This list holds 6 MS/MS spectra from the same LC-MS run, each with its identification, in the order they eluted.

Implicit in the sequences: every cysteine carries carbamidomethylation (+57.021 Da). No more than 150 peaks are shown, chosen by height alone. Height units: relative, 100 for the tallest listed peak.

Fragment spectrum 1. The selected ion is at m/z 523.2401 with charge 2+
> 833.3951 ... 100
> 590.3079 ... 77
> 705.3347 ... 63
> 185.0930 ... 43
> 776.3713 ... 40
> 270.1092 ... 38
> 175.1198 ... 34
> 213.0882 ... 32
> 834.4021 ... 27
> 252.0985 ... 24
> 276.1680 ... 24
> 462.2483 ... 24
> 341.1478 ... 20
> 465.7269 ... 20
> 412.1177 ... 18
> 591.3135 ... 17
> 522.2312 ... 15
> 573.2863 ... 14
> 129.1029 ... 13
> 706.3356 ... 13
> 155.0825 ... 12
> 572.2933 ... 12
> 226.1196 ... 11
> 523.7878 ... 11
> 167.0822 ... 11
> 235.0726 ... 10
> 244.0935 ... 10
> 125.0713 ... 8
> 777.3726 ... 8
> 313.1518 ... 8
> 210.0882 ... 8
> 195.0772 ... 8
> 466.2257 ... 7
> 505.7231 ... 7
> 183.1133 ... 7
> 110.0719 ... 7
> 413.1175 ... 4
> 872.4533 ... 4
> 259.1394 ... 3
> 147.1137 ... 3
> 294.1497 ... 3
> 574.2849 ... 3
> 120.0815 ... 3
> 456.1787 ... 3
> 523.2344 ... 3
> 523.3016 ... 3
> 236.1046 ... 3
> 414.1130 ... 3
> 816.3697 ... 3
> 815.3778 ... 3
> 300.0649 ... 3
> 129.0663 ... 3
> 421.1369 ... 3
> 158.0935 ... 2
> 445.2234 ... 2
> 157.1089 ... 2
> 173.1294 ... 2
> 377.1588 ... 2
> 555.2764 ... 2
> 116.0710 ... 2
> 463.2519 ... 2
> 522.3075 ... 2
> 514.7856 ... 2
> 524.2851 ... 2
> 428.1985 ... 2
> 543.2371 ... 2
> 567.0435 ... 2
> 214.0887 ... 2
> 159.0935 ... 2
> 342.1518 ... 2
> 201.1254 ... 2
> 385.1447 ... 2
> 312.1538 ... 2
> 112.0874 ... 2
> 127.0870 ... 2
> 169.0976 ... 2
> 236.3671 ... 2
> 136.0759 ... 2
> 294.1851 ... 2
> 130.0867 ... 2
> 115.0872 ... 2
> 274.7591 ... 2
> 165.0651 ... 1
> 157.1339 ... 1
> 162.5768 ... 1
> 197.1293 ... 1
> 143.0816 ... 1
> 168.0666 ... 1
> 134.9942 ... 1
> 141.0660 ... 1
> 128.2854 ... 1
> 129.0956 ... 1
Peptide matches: {"DPGADQWTR": "99%"}
Error: +3.0 ppm
Peak identities: 112.0874 = imm R-NH3; 127.0870 = int PG-CO; 129.0663 = int GA; 155.0825 = int PG; 157.1089 = y1-H2O; 158.0935 = y1-NH3; 159.0935 = imm W; 175.1198 = y1; 185.0930 = a2; 195.0772 = b2-H2O; 213.0882 = b2; 226.1196 = int PGA; 244.0935 = int DQ; 252.0985 = b3-H2O; 259.1394 = y2-NH3; 270.1092 = b3; 276.1680 = y2; 313.1518 = a4; 341.1478 = b4; 342.1518 = b4 13C; 445.2234 = y3-NH3; 456.1787 = b5; 462.2483 = y3; 463.2519 = y3 13C; 465.7269 = y8^2; 466.2257 = y8^2 13C; 572.2933 = y4-H2O; 573.2863 = y4-NH3; 574.2849 = y4-NH3 13C; 590.3079 = y4; 591.3135 = y4 13C; 705.3347 = y5; 706.3356 = y5 13C; 776.3713 = y6; 777.3726 = y6 13C; 815.3778 = y7-H2O; 816.3697 = y7-NH3; 833.3951 = y7; 834.4021 = y7 13C

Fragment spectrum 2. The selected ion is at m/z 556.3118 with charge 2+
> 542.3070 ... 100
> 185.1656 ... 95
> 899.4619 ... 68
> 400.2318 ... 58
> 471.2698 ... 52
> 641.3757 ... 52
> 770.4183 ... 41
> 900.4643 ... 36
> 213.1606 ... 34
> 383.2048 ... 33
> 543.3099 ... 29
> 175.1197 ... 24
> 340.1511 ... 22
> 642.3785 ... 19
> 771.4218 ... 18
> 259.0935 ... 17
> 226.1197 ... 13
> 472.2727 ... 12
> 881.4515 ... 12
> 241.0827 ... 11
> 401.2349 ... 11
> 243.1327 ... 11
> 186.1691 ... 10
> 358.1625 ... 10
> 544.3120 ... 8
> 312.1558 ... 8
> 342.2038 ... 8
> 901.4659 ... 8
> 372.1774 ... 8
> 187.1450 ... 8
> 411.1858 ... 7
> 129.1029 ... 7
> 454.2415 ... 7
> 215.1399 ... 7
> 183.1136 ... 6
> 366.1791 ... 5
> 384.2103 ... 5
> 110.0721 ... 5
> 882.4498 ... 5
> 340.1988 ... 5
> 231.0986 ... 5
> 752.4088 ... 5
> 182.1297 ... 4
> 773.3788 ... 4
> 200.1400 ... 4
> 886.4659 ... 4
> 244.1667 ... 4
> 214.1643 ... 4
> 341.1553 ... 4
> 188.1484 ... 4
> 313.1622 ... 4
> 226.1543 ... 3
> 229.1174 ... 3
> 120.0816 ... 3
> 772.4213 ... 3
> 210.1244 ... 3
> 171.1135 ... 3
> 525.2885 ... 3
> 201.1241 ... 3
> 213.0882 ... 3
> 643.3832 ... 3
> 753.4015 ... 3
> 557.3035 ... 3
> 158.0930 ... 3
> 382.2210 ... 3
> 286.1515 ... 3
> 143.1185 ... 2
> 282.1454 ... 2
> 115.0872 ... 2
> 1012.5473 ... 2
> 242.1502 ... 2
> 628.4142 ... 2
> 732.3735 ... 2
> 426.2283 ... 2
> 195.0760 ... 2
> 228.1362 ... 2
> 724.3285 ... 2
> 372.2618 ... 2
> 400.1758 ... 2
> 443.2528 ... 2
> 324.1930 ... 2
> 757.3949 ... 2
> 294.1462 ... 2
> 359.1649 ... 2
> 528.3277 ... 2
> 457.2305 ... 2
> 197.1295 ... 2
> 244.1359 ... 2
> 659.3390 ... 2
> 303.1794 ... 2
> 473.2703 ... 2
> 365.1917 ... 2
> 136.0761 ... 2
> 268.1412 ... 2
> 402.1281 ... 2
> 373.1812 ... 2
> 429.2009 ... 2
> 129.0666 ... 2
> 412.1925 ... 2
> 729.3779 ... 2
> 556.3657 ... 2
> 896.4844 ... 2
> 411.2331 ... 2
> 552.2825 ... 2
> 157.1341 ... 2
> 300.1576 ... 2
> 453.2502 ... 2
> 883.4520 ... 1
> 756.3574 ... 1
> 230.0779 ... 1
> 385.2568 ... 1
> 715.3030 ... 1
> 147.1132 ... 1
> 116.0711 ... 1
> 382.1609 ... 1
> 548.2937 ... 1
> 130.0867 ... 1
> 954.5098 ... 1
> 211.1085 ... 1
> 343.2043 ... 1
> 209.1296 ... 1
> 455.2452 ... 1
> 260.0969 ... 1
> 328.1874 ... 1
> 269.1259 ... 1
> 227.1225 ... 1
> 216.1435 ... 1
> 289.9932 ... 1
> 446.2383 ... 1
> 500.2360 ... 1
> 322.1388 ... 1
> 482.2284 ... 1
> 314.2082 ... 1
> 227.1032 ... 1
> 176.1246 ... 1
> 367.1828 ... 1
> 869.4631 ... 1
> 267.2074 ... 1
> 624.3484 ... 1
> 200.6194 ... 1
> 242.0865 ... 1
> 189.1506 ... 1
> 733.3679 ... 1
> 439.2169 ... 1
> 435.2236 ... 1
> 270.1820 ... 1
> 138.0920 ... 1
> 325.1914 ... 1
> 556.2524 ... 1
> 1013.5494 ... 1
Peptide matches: {"VIEEVAAPQR": "99%"}
Error: +5.1 ppm
Peak identities: 143.1185 = int VA-CO; 158.0930 = y1-NH3; 171.1135 = int VA; 175.1197 = y1; 176.1246 = y1 13C; 185.1656 = a2; 186.1691 = a2 13C; 201.1241 = int EV-CO; 211.1085 = int EV-H2O; 213.1606 = b2; 214.1643 = b2 13C; 215.1399 = int IE-CO; 216.1435 = int IE-CO 13C; 226.1197 = int PQ; 227.1225 = int PQ 13C; 229.1174 = int EV; 231.0986 = int EE-CO; 241.0827 = int EE-H2O; 242.0865 = int EE-H2O 13C; 242.1502 = int VAA; 243.1327 = int IE; 244.1359 = int IE 13C; 259.0935 = int EE; 260.0969 = int EE 13C; 282.1454 = int EVA-H2O; 286.1515 = y2-NH3; 300.1576 = int EVA; 303.1794 = y2; 314.2082 = a3; 324.1930 = b3-H2O; 340.1511 = int EEV-H2O; 341.1553 = int EEV-H2O 13C; 342.2038 = b3; 343.2043 = b3 13C; 358.1625 = int EEV; 359.1649 = int EEV 13C; 372.1774 = int IEE; 373.1812 = int IEE 13C; 382.2210 = y3-H2O; 383.2048 = y3-NH3; 384.2103 = y3-NH3 13C; 400.2318 = y3; 401.2349 = y3 13C; 429.2009 = int EEVA; 454.2415 = y4-NH3; 455.2452 = y4-NH3 13C; 471.2698 = y4; 472.2727 = y4 13C; 542.3070 = y5; 543.3099 = y5 13C; 544.3120 = y5 13C2; 624.3484 = y6-NH3; 641.3757 = y6; 642.3785 = y6 13C; 643.3832 = y6 13C2; 752.4088 = y7-H2O; 770.4183 = y7; 771.4218 = y7 13C; 772.4213 = y7 13C2; 881.4515 = y8-H2O; 882.4498 = y8-H2O 13C; 883.4520 = y8-H2O 13C2; 899.4619 = y8; 900.4643 = y8 13C; 901.4659 = y8 13C2; 1012.5473 = y9; 1013.5494 = y9 13C

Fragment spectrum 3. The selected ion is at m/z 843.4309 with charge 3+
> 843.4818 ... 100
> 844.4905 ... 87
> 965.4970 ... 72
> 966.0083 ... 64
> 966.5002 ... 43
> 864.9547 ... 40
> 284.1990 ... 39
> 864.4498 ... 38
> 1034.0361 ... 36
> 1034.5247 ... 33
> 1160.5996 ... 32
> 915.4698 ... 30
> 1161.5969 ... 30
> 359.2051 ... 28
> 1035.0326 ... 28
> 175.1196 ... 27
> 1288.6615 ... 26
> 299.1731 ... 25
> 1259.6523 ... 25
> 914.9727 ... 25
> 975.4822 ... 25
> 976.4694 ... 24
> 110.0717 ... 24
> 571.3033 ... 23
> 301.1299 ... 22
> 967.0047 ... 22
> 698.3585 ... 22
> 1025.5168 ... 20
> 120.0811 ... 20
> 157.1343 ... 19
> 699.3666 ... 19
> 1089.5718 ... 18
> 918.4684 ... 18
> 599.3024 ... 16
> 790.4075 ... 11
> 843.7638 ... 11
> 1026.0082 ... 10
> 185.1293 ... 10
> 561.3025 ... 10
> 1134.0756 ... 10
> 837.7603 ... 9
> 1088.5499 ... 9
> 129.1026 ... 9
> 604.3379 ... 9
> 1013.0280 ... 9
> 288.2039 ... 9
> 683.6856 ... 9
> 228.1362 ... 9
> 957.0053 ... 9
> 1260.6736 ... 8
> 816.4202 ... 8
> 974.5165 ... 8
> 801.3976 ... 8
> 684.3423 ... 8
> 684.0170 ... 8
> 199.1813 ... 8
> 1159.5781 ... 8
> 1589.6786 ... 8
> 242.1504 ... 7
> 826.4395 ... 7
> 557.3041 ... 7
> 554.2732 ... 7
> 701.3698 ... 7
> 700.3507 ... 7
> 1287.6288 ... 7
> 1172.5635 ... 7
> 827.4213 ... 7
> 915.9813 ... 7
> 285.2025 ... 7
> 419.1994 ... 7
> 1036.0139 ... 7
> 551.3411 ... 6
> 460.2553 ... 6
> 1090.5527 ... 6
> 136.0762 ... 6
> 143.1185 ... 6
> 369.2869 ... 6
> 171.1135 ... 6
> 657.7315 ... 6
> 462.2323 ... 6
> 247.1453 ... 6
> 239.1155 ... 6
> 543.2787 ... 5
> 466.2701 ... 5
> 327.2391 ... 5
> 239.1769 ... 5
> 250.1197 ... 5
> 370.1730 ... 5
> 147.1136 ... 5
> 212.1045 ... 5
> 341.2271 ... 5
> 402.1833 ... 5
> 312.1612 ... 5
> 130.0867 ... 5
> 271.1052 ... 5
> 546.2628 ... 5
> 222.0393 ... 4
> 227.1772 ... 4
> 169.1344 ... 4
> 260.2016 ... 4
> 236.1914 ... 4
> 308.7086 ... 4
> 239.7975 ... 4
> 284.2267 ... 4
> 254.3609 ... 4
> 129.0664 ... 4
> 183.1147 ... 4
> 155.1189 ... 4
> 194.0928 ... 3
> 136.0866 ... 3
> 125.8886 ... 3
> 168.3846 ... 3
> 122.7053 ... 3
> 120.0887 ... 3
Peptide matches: {"ALNYHTTPSRQPLMQGEQTSIR": "99%"}
Error: +4.2 ppm
Peak identities: 110.0717 = imm H; 136.0762 = imm Y; 157.1343 = a2; 175.1196 = y1; 185.1293 = b2; 288.2039 = y2; 299.1731 = b3; 462.2323 = b4; 571.3033 = a5; 599.3024 = b5; 604.3379 = y5; 700.3507 = b6; 790.4075 = y7; 801.3976 = b7; 837.7603 = prec-NH3^3; 864.4498 = y15^2; 864.9547 = y15^2 13C; 914.9727 = y16^2; 915.4698 = y16^2 13C; 918.4684 = y8; 965.4970 = y17^2; 1025.5168 = y18-NH3^2; 1034.0361 = y18^2; 1259.6523 = y11

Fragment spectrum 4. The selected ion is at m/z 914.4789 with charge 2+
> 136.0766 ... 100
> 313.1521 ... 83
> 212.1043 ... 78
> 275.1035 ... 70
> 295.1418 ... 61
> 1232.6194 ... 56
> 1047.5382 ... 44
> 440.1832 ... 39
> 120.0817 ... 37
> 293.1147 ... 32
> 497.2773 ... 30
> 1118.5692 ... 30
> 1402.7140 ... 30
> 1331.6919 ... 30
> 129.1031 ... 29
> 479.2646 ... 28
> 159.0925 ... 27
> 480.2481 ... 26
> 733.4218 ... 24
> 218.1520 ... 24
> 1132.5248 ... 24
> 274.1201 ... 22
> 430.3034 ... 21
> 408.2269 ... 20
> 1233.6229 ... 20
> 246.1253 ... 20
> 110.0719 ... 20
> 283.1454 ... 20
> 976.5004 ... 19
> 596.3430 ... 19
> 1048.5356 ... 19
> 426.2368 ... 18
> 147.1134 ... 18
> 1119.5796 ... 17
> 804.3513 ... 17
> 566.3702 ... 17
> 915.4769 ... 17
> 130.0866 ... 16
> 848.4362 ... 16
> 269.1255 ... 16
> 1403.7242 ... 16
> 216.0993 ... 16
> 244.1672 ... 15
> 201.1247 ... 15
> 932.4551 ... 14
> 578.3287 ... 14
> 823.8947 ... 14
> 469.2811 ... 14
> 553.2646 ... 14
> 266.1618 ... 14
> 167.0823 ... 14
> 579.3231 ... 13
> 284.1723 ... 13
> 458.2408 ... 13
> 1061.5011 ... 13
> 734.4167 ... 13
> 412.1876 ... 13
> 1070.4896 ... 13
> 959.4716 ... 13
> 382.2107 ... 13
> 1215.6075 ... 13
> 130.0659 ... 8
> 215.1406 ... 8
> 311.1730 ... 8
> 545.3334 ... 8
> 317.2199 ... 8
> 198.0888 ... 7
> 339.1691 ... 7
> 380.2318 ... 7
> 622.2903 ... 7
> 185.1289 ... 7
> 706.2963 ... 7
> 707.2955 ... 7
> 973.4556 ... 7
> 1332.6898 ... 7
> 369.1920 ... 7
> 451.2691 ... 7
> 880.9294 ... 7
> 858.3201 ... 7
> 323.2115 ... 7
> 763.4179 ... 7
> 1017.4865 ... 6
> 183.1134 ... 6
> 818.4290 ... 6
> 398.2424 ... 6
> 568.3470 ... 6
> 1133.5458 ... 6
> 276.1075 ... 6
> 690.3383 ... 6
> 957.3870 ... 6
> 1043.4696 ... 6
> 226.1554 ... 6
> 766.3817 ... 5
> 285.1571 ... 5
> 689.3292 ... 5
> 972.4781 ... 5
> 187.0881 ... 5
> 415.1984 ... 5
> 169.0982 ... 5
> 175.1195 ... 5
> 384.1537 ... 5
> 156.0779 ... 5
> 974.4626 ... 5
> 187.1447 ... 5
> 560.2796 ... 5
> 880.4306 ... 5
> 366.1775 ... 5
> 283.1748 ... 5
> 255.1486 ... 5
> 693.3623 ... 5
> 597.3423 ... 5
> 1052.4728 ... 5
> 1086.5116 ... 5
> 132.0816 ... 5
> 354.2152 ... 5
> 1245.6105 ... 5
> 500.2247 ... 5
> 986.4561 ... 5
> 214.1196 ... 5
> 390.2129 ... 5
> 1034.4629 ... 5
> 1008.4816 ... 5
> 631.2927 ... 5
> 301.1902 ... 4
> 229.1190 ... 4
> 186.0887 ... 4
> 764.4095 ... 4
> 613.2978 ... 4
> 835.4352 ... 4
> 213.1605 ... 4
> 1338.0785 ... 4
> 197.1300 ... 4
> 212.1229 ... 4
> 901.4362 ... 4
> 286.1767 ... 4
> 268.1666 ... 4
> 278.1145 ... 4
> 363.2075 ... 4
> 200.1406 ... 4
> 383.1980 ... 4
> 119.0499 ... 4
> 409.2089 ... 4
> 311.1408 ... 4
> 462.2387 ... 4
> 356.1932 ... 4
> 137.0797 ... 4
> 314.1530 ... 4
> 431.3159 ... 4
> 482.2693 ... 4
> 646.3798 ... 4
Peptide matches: {"PNTLAVNAAQDSTDLVAK": "98%"}
Error: +3.2 ppm
Peak identities: 129.1031 = y1-H2O; 130.0866 = y1-NH3; 147.1134 = y1; 185.1289 = int LA; 186.0887 = int NA; 187.1447 = int TL-CO; 197.1300 = int TL-H2O; 198.0888 = int NT-H2O; 200.1406 = y2-H2O; 201.1247 = y2-NH3; 212.1043 = b2; 213.1605 = int LV; 214.1196 = int VN; 215.1406 = int TL; 216.0993 = int NT; 218.1520 = y2; 229.1190 = int DL; 268.1666 = int TLA-H2O; 285.1571 = a3; 286.1767 = int TLA; 295.1418 = b3-H2O; 313.1521 = b3; 314.1530 = b3 13C; 317.2199 = y3; 356.1932 = int AVNA; 398.2424 = a4; 408.2269 = b4-H2O; 409.2089 = b4-NH3; 426.2368 = b4; 430.3034 = y4; 469.2811 = a5; 479.2646 = b5-H2O; 480.2481 = b5-NH3; 497.2773 = b5; 545.3334 = y5; 568.3470 = a6; 578.3287 = b6-H2O; 579.3231 = b6-NH3; 596.3430 = b6; 597.3423 = b6 13C; 646.3798 = y6; 693.3623 = b7-NH3; 763.4179 = b8-H2O; 835.4352 = b9-NH3; 848.4362 = y8; 959.4716 = y9-NH3; 976.5004 = y9; 1047.5382 = y10; 1048.5356 = y10 13C; 1118.5692 = y11; 1119.5796 = y11 13C; 1232.6194 = y12; 1233.6229 = y12 13C; 1331.6919 = y13; 1332.6898 = y13 13C; 1402.7140 = y14; 1403.7242 = y14 13C

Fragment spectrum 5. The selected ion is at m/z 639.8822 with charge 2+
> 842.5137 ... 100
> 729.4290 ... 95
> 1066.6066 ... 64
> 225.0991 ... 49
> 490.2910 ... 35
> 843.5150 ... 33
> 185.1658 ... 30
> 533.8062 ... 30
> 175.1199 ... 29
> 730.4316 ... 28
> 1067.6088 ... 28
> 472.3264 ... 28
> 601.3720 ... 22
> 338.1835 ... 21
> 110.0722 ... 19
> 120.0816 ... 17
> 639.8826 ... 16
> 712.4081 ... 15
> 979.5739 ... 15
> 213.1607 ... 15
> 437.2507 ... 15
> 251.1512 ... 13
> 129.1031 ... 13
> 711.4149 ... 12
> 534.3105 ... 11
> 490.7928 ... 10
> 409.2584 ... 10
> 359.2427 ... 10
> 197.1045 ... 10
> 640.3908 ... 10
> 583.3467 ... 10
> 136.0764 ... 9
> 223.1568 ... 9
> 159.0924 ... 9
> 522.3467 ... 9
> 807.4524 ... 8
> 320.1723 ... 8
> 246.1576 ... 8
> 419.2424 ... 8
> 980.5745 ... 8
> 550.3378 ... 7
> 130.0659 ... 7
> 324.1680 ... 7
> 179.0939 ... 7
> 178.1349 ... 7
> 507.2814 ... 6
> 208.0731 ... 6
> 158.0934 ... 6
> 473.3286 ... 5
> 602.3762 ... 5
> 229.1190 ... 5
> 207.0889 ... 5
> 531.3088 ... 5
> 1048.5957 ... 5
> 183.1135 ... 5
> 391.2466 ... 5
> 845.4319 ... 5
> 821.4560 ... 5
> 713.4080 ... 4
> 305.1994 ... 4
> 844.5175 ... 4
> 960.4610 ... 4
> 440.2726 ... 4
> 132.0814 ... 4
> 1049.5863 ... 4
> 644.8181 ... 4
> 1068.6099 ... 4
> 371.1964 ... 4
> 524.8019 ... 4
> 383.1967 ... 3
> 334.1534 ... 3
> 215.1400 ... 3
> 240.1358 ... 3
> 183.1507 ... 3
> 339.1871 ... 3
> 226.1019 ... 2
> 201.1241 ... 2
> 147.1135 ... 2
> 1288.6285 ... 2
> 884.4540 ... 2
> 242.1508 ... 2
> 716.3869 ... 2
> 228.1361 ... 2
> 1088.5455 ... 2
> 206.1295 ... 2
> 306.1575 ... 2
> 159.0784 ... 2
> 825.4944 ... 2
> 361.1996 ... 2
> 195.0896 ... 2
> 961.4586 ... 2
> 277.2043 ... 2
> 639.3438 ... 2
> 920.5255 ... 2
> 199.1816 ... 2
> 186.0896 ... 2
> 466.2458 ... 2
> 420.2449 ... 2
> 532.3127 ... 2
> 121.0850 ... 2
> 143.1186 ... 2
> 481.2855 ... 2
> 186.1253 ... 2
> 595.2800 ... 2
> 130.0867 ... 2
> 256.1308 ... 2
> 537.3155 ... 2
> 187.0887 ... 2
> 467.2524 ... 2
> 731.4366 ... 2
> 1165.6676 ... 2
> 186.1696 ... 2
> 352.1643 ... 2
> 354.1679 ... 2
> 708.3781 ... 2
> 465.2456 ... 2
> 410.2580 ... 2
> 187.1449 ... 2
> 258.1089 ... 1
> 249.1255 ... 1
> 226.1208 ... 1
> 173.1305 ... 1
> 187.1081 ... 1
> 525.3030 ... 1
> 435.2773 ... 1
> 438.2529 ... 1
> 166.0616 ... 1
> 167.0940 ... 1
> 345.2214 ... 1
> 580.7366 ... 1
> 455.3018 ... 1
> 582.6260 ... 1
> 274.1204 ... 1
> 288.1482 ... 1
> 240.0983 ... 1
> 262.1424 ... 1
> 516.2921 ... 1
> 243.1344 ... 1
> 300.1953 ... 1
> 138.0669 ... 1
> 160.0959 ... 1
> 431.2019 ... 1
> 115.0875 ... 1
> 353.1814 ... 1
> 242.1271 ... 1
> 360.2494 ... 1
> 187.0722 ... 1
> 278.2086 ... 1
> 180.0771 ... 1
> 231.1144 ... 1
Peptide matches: {"IVSHLQELLAR": "99%"}
Error: +3.3 ppm
Peak identities: 110.0722 = imm H; 158.0934 = y1-NH3; 175.1199 = y1; 185.1658 = a2; 186.1696 = a2 13C; 187.1081 = int VS; 197.1045 = int SH-CO; 207.0889 = int SH-H2O; 213.1607 = b2; 215.1400 = int EL-CO; 223.1568 = int HL-CO; 225.0991 = int SH; 226.1019 = int SH 13C; 240.0983 = int QE-H2O; 242.1508 = int LQ; 243.1344 = int EL; 246.1576 = y2; 251.1512 = int HL; 258.1089 = int QE; 300.1953 = b3; 306.1575 = int VSH-H2O; 320.1723 = int SHL-H2O; 324.1680 = int VSH; 338.1835 = int SHL; 339.1871 = int SHL 13C; 353.1814 = int LQE-H2O; 359.2427 = y3; 360.2494 = y3 13C; 371.1964 = int LQE; 409.2584 = a4; 410.2580 = a4 13C; 419.2424 = b4-H2O; 420.2449 = b4-H2O 13C; 437.2507 = b4; 438.2529 = b4 13C; 455.3018 = y4-NH3; 466.2458 = int SHLQ; 472.3264 = y4; 473.3286 = y4 13C; 481.2855 = y8-H2O^2; 490.2910 = y8^2; 490.7928 = y8^2 13C; 522.3467 = a5; 524.8019 = y9-H2O^2; 525.3030 = y9-H2O^2 13C; 533.8062 = y9^2; 534.3105 = y9^2 13C; 550.3378 = b5; 583.3467 = y10^2; 601.3720 = y5; 602.3762 = y5 13C; 639.8826 = prec^2; 711.4149 = y6-H2O; 712.4081 = y6-NH3; 713.4080 = y6-NH3 13C; 729.4290 = y6; 730.4316 = y6 13C; 731.4366 = y6 13C2; 825.4944 = y7-NH3; 842.5137 = y7; 843.5150 = y7 13C; 844.5175 = y7 13C2; 920.5255 = b8; 979.5739 = y8; 980.5745 = y8 13C; 1048.5957 = y9-H2O; 1049.5863 = y9-NH3; 1066.6066 = y9; 1067.6088 = y9 13C; 1068.6099 = y9 13C2; 1165.6676 = y10

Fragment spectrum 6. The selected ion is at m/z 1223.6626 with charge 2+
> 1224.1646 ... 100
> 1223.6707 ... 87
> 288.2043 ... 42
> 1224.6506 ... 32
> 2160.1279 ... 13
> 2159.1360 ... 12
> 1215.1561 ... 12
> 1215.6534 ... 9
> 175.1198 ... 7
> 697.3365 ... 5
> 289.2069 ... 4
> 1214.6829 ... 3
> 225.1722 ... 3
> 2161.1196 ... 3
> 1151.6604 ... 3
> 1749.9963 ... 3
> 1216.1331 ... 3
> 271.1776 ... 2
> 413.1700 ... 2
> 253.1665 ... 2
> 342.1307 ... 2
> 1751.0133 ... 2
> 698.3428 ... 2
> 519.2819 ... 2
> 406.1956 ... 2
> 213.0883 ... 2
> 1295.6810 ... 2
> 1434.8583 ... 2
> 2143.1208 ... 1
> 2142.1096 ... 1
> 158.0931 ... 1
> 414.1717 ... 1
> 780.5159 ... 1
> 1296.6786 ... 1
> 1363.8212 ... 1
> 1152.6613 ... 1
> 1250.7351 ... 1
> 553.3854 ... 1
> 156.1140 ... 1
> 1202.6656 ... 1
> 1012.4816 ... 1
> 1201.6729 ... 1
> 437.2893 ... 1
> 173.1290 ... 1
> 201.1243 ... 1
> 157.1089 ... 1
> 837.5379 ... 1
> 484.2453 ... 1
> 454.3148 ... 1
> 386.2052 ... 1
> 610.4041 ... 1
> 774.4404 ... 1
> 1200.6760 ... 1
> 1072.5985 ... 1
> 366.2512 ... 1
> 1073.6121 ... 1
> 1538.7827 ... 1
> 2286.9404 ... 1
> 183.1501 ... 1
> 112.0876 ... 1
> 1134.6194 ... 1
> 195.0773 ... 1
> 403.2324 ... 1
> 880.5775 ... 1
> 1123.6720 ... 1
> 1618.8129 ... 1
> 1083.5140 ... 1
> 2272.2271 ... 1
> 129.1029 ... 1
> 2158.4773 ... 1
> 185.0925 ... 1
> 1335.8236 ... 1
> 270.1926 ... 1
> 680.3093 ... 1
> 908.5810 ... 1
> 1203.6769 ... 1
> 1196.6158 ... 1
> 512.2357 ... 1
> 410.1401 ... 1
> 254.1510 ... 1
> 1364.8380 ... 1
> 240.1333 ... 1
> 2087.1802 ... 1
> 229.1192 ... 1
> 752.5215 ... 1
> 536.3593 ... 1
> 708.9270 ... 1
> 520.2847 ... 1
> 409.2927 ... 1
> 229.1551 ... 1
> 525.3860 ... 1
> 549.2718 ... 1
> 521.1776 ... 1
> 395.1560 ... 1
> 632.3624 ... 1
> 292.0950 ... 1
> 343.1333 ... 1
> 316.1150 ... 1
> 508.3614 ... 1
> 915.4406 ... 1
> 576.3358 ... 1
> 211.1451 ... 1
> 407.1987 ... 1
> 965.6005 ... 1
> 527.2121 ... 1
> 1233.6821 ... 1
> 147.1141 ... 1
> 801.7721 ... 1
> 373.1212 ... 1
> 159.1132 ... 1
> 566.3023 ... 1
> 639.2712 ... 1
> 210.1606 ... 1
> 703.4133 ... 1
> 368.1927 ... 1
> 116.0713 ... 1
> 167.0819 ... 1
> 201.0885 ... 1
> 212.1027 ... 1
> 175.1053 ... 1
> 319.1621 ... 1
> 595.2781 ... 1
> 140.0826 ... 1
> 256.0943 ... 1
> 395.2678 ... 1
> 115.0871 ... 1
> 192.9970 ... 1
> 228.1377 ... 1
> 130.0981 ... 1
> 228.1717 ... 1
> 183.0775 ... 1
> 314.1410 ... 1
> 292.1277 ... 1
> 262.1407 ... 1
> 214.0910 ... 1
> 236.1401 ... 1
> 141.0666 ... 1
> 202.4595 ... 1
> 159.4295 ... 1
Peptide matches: {"RLLAVGGLGAGGEVLASVEMYDLR": "99%"}
Error: +2.3 ppm
Peak identities: 112.0876 = imm R-NH3; 157.1089 = y1-H2O; 158.0931 = y1-NH3; 175.1198 = y1; 201.1243 = int EV-CO; 228.1377 = int AVG; 229.1192 = int EV; 253.1665 = b2-NH3; 270.1926 = b2; 271.1776 = y2-NH3; 288.2043 = y2; 289.2069 = y2 13C; 366.2512 = b3-NH3; 386.2052 = y3-NH3; 403.2324 = y3; 410.1401 = int MYD; 437.2893 = b4-NH3; 454.3148 = b4; 536.3593 = b5-NH3; 549.2718 = y4-NH3; 553.3854 = b5; 566.3023 = y4; 576.3358 = b13^2; 610.4041 = b6; 680.3093 = y5-NH3; 697.3365 = y5; 698.3428 = y5 13C; 708.9270 = b16-H2O^2; 752.5215 = a8; 780.5159 = b8; 837.5379 = b9; 880.5775 = a10; 908.5810 = b10; 965.6005 = b11; 1012.4816 = y8; 1083.5140 = y9; 1123.6720 = a13; 1134.6194 = b13-NH3; 1151.6604 = b13; 1152.6613 = b13 13C; 1196.6158 = y10; 1214.6829 = prec-H2O^2; 1215.1561 = prec-NH3^2; 1215.6534 = prec-NH3^2 13C; 1223.6707 = prec^2; 1224.1646 = prec^2 13C; 1233.6821 = b14-NH3; 1250.7351 = b14; 1295.6810 = y11; 1296.6786 = y11 13C; 1335.8236 = a15; 1363.8212 = b15; 1434.8583 = b16; 1538.7827 = y14; 1749.9963 = b19; 1751.0133 = b19 13C; 2142.1096 = b22-NH3; 2143.1208 = b22-NH3 13C; 2159.1360 = b22; 2160.1279 = b22 13C; 2161.1196 = b22 13C2; 2272.2271 = b23

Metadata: Origin (species): Homo sapiens. The experiment used HCD for fragmentation.